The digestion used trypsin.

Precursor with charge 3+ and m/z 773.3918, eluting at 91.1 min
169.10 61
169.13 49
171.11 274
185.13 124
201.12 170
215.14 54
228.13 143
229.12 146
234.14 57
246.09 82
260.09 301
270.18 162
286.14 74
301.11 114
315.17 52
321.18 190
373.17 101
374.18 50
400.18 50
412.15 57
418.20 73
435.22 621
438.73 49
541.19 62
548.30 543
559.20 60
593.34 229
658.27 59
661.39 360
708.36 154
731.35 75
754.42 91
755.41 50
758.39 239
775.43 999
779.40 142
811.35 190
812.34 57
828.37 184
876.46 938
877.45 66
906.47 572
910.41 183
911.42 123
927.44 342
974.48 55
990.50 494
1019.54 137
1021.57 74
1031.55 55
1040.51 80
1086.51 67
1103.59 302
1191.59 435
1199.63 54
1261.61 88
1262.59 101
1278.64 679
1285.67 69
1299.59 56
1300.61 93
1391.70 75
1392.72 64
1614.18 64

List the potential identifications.
1. GLVEENGEVISGDLMNLINSSK [very high]

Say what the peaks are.
171.11 b2
201.12 int. IS
228.13 int. NL
229.12 int. VE
234.14 y2
246.09 int. MN
260.09 int. SGD
270.18 b3
286.14 int. GEV
301.11 int. ENG
315.17 int. INS
321.18 y3
373.17 int. ISGD
400.18 int. NGEV
418.20 y4-NH3
435.22 y4
548.30 y5
661.39 y6
775.43 y7
811.35 b8-NH3
828.37 b8
906.47 y8
910.41 b9-NH3
927.44 b9
1019.54 y9
1040.51 b10
1191.59 y11
1261.61 y12-NH3
1278.64 y12
1299.59 b13
1391.70 y13
Looks chimeric with: AILNNPSTYEILNPADFGLTR/3 at m/z 773.74, with b2 185.13, y5 593.34, y6 708.36, y7 779.40, y8 876.46, y9 990.50